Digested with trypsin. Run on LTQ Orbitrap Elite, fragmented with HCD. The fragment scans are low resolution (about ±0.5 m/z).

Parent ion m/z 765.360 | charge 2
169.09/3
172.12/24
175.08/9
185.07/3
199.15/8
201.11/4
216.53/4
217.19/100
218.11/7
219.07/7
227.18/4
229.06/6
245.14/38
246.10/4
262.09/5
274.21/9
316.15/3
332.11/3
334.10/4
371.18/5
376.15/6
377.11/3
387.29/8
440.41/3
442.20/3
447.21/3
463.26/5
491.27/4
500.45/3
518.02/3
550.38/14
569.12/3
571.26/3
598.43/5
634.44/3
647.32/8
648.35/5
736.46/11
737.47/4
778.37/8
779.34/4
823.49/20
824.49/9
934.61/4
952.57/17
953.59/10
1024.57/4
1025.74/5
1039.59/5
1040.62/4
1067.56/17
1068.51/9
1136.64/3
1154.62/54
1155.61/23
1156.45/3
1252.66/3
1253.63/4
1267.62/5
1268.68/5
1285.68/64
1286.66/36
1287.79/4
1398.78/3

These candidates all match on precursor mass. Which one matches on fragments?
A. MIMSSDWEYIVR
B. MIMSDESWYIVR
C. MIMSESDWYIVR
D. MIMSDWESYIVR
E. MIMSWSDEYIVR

B, peptide MIMSDESWYIVR. Ion matches (b and y): 11 for A, 14 for B, 12 for C, 12 for D and 12 for E.

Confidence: near certain, 99%
Peaks accounted for:
175.08,y1
274.21,y2
387.29,y3
550.38,y4
736.46,y5
823.49,y6
952.57,y7
1067.56,y8
1154.62,y9
1285.68,y10
1398.78,y11
245.14,b2
376.15,b3
463.26,b4
934.61,y7-H2O
1136.64,y9-H2O
1267.62,y10-H2O
1268.68,y10-NH3
227.18,b2-H2O
217.19,a2
737.47,y5+i
824.49,y6+i
953.59,y7+i
1068.51,y8+i
1155.61,y9+i
1286.66,y10+i